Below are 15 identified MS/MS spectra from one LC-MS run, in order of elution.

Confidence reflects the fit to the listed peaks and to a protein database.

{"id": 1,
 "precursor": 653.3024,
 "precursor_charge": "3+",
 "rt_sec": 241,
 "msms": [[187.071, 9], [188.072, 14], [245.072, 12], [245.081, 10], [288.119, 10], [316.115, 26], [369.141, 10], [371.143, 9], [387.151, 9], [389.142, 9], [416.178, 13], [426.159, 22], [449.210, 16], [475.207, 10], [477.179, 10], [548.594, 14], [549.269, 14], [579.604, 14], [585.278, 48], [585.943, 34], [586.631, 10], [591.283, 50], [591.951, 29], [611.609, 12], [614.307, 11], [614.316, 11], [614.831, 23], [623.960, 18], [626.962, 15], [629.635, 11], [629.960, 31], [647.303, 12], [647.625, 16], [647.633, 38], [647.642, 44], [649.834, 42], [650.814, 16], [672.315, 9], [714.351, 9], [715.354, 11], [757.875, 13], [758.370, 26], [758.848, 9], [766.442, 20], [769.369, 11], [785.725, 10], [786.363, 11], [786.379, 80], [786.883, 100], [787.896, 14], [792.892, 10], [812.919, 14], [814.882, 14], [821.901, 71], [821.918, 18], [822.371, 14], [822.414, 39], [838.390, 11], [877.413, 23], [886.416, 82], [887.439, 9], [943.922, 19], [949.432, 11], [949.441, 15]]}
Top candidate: ADEAGSEAHREGETRNTK
Estimated confidence: 90%
Other contenders: none found
Error: -1.6 ppm | Intensity explained: 45% | Bonds covered: 8 of 17 | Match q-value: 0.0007 | Taxon: Mus musculus
Assigned peaks:
b2: 187.071
a3: 288.119
b3: 316.115
b4-H2O: 369.141
b4: 387.151
b5-H2O: 426.159
y16+++: 591.283
y10++: 614.316
parent-H2O+++: 647.303
parent-NH3+++: 647.625
y11++: 649.834
y12++: 714.351
y13++: 757.875
y14++: 786.379
y14++ 13C: 786.883
y15++: 821.901
y16-H2O++: 877.413
y16++: 886.416
y17++: 943.922

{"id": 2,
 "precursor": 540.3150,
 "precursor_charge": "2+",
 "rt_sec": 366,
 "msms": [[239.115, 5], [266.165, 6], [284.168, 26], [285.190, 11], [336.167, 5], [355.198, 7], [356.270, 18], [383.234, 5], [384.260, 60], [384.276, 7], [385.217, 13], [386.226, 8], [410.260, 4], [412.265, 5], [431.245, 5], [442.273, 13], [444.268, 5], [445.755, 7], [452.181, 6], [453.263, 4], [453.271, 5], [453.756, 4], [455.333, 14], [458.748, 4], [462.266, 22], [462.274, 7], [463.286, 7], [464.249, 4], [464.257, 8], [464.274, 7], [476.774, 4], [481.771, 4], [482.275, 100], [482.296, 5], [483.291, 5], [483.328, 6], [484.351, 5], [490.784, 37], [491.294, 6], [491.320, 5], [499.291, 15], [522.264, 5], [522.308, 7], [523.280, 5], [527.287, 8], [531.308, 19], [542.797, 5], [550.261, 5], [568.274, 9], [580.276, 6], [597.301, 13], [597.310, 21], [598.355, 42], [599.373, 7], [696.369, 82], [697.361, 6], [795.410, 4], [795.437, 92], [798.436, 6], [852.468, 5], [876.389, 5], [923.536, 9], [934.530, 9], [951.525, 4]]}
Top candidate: VGKVVDPTHK
Estimated confidence: 99%
Other contenders: none found
Error: +1.8 ppm | Intensity explained: 67% | Bonds covered: 8 of 9 | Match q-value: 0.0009
Assigned peaks:
internal-TH: 239.115
y2: 284.168
b3: 285.190
internal-PTH: 336.167
b4: 384.260
y3: 385.217
y8-H2O++: 453.263
y8-NH3++: 453.756
a5: 455.333
b9-NH3++: 458.748
y8++: 462.266
y4-H2O: 464.257
y9-H2O++: 481.771
y4: 482.275
b5: 483.328
y9++: 490.784
parent-H2O++: 531.308
y5-NH3: 580.276
y5: 597.301
b6: 598.355
y6: 696.369
y7: 795.437
y8: 923.536

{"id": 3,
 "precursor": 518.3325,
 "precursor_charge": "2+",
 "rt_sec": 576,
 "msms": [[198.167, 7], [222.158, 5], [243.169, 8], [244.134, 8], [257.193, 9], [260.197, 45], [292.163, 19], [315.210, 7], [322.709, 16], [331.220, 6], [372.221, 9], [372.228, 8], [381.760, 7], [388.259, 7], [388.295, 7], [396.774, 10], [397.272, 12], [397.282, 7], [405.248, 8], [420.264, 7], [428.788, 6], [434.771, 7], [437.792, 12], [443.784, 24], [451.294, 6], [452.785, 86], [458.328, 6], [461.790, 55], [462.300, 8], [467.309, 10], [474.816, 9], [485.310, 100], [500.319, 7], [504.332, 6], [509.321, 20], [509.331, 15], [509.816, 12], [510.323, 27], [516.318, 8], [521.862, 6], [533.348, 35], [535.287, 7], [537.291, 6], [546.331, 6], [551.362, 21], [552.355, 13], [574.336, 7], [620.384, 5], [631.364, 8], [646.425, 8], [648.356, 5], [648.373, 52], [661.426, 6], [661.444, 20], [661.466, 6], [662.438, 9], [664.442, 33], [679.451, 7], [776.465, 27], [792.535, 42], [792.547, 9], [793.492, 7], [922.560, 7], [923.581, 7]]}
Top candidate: SGVKIYKKL
Estimated confidence: 99%
Other contenders: none found
Error: +1.6 ppm | Intensity explained: 58% | Bonds covered: 7 of 8 | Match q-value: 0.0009 | Taxon: Mus musculus
Assigned peaks:
y2-NH3: 243.169
b3: 244.134
y2: 260.197
b4: 372.221
y6-NH3++: 388.259
y3: 388.295
y6++: 396.774
internal-KIY: 405.248
internal-YKK: 420.264
y7-NH3++: 437.792
b8-H2O++: 443.784
b8++: 452.785
y8++: 474.816
b5: 485.310
parent-H2O++: 509.331
parent-NH3++: 509.816
y4-H2O: 533.348
y4: 551.362
b6: 648.373
y5: 664.442
b7: 776.465
y6: 792.535

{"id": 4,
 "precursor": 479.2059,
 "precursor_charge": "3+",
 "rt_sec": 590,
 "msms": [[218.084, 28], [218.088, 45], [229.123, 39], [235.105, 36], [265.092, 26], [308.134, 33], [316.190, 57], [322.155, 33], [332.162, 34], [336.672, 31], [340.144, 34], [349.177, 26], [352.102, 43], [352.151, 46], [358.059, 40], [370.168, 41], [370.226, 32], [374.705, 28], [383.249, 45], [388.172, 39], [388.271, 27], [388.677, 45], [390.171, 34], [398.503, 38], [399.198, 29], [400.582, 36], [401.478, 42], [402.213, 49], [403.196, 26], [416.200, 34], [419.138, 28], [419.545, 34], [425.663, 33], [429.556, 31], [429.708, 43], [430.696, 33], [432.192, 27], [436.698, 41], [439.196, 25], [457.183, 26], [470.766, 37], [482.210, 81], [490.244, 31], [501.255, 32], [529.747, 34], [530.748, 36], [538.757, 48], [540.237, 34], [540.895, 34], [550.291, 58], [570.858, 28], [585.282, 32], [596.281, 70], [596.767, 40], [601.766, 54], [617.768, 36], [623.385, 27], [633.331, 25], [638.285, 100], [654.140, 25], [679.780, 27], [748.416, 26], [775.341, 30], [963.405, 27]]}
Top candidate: DEDLTSHMKSGES
Estimated confidence: 90%
Other contenders: none found
Error: +1.8 ppm | Intensity explained: 18% | Bonds covered: 5 of 12 | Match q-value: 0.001 | Taxon: Mus musculus
Assigned peaks:
y7++: 388.172
y9++: 482.210
y10-H2O++: 529.747
y10++: 538.757
y11++: 596.281
y6: 638.285
y7: 775.341
y9: 963.405

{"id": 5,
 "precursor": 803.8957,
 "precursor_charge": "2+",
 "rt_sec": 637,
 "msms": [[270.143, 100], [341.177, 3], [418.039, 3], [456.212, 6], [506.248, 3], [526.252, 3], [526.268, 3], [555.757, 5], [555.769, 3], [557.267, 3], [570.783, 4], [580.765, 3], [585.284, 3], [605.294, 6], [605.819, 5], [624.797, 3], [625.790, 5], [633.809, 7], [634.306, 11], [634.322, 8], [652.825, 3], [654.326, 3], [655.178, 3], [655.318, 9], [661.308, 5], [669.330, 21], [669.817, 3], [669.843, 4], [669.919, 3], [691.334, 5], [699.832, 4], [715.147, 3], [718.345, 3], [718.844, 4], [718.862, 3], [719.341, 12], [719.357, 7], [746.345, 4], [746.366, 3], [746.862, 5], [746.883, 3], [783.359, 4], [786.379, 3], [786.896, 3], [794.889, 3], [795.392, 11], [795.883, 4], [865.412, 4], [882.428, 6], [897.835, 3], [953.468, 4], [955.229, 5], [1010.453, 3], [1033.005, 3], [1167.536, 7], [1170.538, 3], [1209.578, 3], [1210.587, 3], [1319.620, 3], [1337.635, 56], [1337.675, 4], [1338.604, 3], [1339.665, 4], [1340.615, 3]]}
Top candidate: AVGPAGKDGEAGAQGAPGP
Estimated confidence: 90%
Other contenders: none found
Error: +1.3 ppm | Intensity explained: 57% | Bonds covered: 8 of 18 | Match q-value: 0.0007 | Taxon: Mus musculus
Assigned peaks:
y3: 270.143
y4: 341.177
y6: 526.268
b14++: 605.294
b15-H2O++: 624.797
b15++: 633.809
y8: 654.326
b16++: 669.330
y17++: 718.844
b18++: 746.366
b18++ 13C: 746.862
parent-H2O++: 794.889
parent-NH3++: 795.392
b10-NH3: 865.412
b10: 882.428
b11: 953.468
b14: 1209.578
b14 13C: 1210.587
b16-H2O: 1319.620
b16: 1337.635

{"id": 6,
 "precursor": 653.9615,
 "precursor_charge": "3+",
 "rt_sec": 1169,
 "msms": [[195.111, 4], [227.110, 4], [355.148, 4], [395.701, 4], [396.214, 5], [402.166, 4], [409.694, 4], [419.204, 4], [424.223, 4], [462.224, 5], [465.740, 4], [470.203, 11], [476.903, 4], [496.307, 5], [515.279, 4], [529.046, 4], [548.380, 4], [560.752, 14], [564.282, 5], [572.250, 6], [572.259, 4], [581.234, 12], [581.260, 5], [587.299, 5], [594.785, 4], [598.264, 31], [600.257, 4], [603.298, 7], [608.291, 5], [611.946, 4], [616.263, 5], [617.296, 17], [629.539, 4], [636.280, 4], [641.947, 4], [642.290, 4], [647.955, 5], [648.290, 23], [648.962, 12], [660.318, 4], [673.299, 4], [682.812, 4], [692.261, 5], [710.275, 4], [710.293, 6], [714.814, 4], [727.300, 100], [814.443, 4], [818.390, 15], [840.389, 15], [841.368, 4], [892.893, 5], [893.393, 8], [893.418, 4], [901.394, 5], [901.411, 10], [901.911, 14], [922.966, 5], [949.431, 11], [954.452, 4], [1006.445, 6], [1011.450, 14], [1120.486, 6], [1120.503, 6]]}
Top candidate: GTSDTKDLMGNIEQNEHA
Estimated confidence: 99%
Other contenders: none found
Error: -0.7 ppm | Intensity explained: 65% | Bonds covered: 9 of 17 | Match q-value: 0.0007 | Taxon: Mus musculus
Assigned peaks:
y2: 227.110
y6-H2O++: 355.148
b8++: 409.694
y4: 470.203
b11++: 560.752
b6-H2O: 572.259
y5-NH3: 581.234
y5: 598.264
b12-H2O++: 608.291
b12++: 617.296
parent-H2O+++: 647.955
parent-NH3+++: 648.290
b13-NH3++: 673.299
y6-NH3: 710.275
y6: 727.300
b8: 818.390
y7: 840.389
y16-NH3++: 892.893
y16-NH3++ 13C: 893.393
y16++: 901.411
y16++ 13C: 901.911
b9: 949.431
b10: 1006.445
y9: 1011.450
b11: 1120.486

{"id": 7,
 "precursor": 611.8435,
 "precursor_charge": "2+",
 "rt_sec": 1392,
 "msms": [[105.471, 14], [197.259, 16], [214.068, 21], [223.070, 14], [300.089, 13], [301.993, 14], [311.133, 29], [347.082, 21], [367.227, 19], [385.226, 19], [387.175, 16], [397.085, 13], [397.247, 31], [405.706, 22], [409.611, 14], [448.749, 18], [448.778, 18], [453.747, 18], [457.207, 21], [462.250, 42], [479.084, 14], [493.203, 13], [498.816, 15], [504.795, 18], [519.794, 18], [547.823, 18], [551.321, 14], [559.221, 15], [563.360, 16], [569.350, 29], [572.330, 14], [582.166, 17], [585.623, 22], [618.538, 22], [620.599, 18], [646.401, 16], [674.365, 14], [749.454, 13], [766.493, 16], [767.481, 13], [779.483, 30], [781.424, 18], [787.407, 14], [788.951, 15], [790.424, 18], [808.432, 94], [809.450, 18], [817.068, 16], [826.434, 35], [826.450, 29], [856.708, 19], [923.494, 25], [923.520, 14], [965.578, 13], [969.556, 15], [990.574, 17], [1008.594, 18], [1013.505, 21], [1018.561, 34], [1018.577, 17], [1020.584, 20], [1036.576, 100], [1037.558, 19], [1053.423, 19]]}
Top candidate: EQAQQKLPLPA
Estimated confidence: 95%
Other contenders: none found
Error: +0.6 ppm | Intensity explained: 33% | Bonds covered: 5 of 10 | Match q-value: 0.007 | Taxon: Mus musculus
Assigned peaks:
b3-H2O: 311.133
y4: 397.247
b4: 457.207
b8++: 462.250
y7-NH3: 749.454
y7: 766.493
b7-H2O: 808.432
b7: 826.434
b8: 923.494
y9: 965.578
b9-H2O: 1018.561
b9: 1036.576

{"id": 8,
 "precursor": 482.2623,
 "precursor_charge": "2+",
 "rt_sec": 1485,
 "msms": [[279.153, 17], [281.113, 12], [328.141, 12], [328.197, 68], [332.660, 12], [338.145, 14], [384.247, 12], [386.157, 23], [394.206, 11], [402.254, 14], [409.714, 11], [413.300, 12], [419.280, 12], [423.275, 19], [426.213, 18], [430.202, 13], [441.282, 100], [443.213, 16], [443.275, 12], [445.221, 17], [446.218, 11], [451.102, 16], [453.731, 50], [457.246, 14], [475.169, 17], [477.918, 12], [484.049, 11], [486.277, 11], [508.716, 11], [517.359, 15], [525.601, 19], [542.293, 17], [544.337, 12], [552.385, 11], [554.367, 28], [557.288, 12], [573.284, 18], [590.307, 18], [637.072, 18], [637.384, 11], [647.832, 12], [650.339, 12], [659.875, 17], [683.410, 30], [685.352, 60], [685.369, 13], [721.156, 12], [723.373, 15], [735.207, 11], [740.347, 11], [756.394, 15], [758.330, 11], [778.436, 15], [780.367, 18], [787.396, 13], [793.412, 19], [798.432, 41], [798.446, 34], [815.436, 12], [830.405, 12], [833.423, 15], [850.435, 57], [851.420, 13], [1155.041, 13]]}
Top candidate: IGAKALEDF
Estimated confidence: 99%
Other contenders: none found
Error: +2.9 ppm | Intensity explained: 30% | Bonds covered: 6 of 8 | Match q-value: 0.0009
Assigned peaks:
y2: 281.113
internal-GAKA: 328.197
b5-H2O: 423.275
b5: 441.282
b6: 554.367
b7: 683.410
y7: 793.412
b8: 798.432
y8: 850.435

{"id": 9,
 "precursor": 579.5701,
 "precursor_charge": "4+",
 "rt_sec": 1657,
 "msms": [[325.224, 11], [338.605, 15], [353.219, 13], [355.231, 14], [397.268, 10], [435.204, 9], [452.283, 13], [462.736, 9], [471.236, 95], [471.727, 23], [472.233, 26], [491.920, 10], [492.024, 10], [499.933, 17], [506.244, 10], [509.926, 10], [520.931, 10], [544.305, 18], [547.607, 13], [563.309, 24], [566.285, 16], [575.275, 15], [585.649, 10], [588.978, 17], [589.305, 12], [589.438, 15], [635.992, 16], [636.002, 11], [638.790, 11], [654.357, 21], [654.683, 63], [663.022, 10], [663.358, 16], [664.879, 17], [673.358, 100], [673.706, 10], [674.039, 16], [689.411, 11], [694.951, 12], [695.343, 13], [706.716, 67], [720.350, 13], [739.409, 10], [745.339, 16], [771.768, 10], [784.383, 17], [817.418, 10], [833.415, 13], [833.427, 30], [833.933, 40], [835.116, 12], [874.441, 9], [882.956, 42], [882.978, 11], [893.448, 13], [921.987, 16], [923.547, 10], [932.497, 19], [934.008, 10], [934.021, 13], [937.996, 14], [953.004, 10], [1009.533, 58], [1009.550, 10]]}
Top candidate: VVVGPVVVPRGLSDHRTYHDL
Estimated confidence: 90%
Other contenders: none found
Error: -1.4 ppm | Intensity explained: 39% | Bonds covered: 7 of 20 | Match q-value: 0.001 | Taxon: Mus musculus
Assigned peaks:
internal-VVGP: 353.219
b4: 355.231
b5: 452.283
y7++: 471.236
y15+++: 588.978
y17+++: 654.357
y18+++: 673.358
y20+++: 739.409
y14++: 833.427
y14++ 13C: 833.933
y15-NH3++: 874.441
y15++: 882.956
y16++: 932.497
y18++: 1009.533

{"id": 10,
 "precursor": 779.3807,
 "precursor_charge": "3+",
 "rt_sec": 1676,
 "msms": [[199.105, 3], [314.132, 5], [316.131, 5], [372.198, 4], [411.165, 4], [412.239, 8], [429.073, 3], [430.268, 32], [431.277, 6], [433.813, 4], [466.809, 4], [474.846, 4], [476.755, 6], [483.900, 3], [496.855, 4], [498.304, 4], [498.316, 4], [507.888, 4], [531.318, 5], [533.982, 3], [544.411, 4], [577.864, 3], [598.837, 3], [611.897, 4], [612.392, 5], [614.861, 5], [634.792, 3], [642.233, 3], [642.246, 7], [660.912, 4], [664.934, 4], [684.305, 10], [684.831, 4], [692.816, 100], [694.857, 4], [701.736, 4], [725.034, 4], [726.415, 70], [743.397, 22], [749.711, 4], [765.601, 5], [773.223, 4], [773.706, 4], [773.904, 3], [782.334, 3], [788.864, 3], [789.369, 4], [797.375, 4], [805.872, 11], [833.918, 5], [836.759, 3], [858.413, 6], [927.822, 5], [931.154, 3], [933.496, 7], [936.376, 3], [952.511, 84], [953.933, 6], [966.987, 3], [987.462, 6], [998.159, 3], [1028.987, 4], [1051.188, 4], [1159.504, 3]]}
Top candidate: RLLDLDPEPQGDEDPDTPKSV
Estimated confidence: 99%
Other contenders: none found
Error: +1.0 ppm | Intensity explained: 70% | Bonds covered: 10 of 20 | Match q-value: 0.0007
Assigned peaks:
y7++: 372.198
b7++: 412.239
y4: 430.268
b8++: 476.755
b4: 498.304
y5: 531.318
internal-PQGDED: 642.233
y13-NH3++: 684.305
y13++: 692.816
b6: 726.415
y7: 743.397
parent-NH3+++: 773.706
b14-NH3++: 788.864
b14-NH3++ 13C: 789.369
b14++: 797.375
y15++: 805.872
y8: 858.413
b8: 952.511
b17++: 953.933
y9: 987.462
y11: 1159.504

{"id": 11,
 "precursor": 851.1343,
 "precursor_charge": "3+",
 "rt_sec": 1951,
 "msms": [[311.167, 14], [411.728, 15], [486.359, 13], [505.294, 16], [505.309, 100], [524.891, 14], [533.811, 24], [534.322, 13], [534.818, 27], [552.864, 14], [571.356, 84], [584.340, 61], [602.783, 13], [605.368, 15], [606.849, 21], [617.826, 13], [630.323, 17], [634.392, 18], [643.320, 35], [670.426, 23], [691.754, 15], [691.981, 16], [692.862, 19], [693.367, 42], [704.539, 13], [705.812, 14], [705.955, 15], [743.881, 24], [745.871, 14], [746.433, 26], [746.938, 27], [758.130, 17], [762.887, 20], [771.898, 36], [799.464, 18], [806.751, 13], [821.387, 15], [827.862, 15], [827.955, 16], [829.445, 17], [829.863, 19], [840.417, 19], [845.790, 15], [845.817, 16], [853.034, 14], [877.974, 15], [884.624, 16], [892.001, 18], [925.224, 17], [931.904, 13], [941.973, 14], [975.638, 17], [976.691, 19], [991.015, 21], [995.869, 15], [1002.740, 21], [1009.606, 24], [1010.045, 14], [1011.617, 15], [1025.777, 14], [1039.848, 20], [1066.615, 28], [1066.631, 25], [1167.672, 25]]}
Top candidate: IYEKPQTEAPQVTGPIEVPVVRT
Estimated confidence: 90%
Other contenders: none found
Error: +4.6 ppm | Intensity explained: 41% | Bonds covered: 8 of 22 | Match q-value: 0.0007 | Taxon: Mus musculus
Assigned peaks:
y9++: 505.309
y10++: 533.811
y5: 571.356
y11++: 584.340
b11++: 643.320
y6: 670.426
b12++: 692.862
y14++: 746.433
y14++ 13C: 746.938
b14-H2O++: 762.887
b14++: 771.898
y7: 799.464
b18++: 991.015
y9: 1009.606
y10: 1066.631
y11: 1167.672

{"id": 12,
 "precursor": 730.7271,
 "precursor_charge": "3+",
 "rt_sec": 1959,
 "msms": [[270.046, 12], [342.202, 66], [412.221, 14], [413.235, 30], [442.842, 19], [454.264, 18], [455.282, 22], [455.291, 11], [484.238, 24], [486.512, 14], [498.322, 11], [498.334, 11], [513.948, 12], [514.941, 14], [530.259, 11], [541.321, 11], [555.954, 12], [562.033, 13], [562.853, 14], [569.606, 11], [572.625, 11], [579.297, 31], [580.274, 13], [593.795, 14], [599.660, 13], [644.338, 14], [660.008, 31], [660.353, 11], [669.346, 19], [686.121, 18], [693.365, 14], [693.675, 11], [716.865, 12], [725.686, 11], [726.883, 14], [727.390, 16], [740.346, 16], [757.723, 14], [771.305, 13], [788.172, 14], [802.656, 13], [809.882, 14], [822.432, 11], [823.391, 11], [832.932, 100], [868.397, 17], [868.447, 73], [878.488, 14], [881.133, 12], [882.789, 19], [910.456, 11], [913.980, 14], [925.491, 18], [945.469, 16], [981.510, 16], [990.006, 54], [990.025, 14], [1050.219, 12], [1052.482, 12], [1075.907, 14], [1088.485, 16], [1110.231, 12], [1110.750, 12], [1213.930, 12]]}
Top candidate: LVELAPDKLPFVQENGRHQ
Estimated confidence: 90%
Other contenders: none found
Error: +0.1 ppm | Intensity explained: 37% | Bonds covered: 8 of 18 | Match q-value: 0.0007 | Taxon: Mus musculus
Assigned peaks:
b3: 342.202
internal-APDK: 412.221
internal-VELA: 413.235
internal-PDKL: 454.264
b4: 455.282
y8++: 484.238
y17+++: 660.008
y12++: 726.883
y12++ 13C: 727.390
y6: 740.346
y14++: 832.932
y7: 868.397
y15++: 868.447

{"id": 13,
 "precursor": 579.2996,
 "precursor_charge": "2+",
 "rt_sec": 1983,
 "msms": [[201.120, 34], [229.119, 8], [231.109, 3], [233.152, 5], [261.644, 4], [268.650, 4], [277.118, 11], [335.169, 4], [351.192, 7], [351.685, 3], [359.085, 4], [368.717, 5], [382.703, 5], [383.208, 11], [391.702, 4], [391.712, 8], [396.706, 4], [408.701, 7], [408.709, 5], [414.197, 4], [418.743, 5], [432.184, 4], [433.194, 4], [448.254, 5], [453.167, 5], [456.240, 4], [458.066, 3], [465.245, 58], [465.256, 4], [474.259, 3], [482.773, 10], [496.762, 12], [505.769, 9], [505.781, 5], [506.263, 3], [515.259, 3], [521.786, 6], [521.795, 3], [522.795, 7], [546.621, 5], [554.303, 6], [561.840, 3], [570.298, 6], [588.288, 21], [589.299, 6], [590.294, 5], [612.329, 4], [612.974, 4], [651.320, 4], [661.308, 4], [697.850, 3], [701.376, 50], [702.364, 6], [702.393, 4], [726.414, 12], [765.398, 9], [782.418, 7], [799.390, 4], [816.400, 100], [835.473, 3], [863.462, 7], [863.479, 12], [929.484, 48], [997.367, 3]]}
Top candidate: DLLDIRHEF
Estimated confidence: 99%
Other contenders: none found
Error: -2.6 ppm | Intensity explained: 64% | Bonds covered: 8 of 8 | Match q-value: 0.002 | Taxon: Mus musculus
Assigned peaks:
a2: 201.120
b2: 229.119
y2-H2O: 277.118
y5++: 351.192
y6++: 408.701
y3: 432.184
y7-H2O++: 456.240
y7++: 465.245
b8++: 496.762
y8++: 521.786
parent-H2O++: 570.298
y4: 588.288
y5: 701.376
b6: 726.414
y6: 816.400
a7: 835.473
b7: 863.479
y7: 929.484

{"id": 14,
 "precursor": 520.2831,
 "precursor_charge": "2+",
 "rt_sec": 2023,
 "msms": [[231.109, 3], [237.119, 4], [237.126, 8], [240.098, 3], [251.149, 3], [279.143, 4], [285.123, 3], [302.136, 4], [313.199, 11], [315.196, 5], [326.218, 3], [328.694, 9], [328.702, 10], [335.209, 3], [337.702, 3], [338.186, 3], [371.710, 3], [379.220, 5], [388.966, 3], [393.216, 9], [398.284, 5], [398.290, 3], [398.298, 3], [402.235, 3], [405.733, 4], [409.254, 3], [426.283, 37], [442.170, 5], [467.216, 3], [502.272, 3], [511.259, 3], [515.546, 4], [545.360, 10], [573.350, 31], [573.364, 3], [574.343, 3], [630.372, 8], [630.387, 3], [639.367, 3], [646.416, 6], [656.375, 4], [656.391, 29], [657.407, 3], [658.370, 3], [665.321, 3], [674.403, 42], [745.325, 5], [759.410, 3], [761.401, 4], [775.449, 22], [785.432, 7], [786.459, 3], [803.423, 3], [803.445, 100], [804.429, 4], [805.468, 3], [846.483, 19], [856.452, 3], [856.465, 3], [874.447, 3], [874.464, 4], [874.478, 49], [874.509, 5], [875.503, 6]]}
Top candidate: RGVIFTEAF
Estimated confidence: 99%
Other contenders: none found
Error: +1.7 ppm | Intensity explained: 70% | Bonds covered: 6 of 8 | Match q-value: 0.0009 | Taxon: Mus musculus
Assigned peaks:
y2: 237.126
internal-TEA: 302.136
b3: 313.199
b6-H2O++: 328.694
b6++: 337.702
b7-H2O++: 393.216
a4: 398.290
b4-NH3: 409.254
b4: 426.283
y4: 467.216
a5: 545.360
b5: 573.350
b6-H2O: 656.391
b6: 674.403
a7: 775.449
b7-H2O: 785.432
b7: 803.445
a8: 846.483
b8-H2O: 856.465
b8: 874.478

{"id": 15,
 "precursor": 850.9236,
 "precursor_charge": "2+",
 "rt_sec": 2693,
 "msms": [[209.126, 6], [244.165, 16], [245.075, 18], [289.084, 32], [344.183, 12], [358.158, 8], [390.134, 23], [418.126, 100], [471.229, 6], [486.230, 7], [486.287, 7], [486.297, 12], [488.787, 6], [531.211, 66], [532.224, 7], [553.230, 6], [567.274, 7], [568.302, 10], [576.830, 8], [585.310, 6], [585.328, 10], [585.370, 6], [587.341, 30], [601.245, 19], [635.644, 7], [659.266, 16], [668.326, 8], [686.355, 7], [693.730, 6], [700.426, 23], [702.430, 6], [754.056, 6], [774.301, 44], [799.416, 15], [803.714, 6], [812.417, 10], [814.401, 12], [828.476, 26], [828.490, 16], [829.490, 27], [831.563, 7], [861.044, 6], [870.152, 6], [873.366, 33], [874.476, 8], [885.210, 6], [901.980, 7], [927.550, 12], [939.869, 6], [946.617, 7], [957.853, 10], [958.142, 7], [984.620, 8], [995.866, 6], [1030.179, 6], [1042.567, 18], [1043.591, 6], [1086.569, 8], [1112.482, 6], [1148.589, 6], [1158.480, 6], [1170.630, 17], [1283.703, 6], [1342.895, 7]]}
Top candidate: (ac)-MDELQDVQLTEIKP
Estimated confidence: 99%
Other contenders: none found
Error: -0.7 ppm | Intensity explained: 58% | Bonds covered: 10 of 13 | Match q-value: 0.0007 | Taxon: Mus musculus
Assigned peaks:
y2: 244.165
internal-DE: 245.075
b2: 289.084
internal-LTE: 344.183
internal-DEL: 358.158
a3: 390.134
b3: 418.126
y4: 486.297
b4: 531.211
y5: 587.341
b5: 659.266
y6: 700.426
b6: 774.301
y7: 828.476
b7: 873.366
y8: 927.550
y9: 1042.567
y10: 1170.630
y11: 1283.703

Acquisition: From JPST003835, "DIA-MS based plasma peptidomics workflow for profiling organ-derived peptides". Sample: Mus musculus. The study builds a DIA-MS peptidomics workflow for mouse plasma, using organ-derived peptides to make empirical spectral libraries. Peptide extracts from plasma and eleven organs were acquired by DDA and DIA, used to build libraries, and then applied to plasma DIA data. The sample: material: plasma; extract: endogenous peptide extract. The workflow contained no protease digestion step. Data acquired on timsTOF HT.